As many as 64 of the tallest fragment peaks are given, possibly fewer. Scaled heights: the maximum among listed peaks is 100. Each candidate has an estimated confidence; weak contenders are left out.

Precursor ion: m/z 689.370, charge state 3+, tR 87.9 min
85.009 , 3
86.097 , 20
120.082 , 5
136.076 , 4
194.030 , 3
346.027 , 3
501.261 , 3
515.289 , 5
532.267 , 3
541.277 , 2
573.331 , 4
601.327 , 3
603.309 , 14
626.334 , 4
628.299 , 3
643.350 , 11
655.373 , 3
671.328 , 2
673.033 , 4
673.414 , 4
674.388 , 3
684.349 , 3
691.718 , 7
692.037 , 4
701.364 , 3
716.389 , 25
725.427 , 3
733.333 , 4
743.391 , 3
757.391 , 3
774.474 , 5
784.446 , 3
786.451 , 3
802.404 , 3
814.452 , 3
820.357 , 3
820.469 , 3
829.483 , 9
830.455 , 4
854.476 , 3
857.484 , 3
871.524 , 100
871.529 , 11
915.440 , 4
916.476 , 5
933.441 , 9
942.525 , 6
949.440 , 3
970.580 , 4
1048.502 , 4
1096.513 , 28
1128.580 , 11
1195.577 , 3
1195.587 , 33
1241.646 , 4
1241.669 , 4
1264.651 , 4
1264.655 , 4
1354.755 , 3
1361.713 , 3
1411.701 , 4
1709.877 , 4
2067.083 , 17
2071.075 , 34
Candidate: FGEYVHSLYVPTSLNLVK
Conf.: probable
Runners-up: nothing close
Modified residues: none | Molecular formula: C98H148N22O27 | Cleavages seen: 7 of 17 | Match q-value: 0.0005 | Measured neutral mass: 2065.088 Da
Peak labels: {"86.097": "imm L/I", "120.082": "imm F", "136.076": "imm Y", "673.414": "y6", "733.333": "b6", "774.474": "y7", "820.357": "b7", "871.524": "y8", "915.440": "b8-H2O", "933.441": "b8", "970.580": "y9", "1096.513": "b9", "1195.577": "b10"}

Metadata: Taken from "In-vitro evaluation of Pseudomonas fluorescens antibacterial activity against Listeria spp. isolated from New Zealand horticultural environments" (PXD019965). The analysed material came from Pseudomonas fluorescens. Experimental condition: material: cells; medium: BHI broth; time: 24 h growth; extract: whole-cell lysate, tryptic digest. Protease used: trypsin. The experiment used TripleTOF 6600 as its mass spectrometer.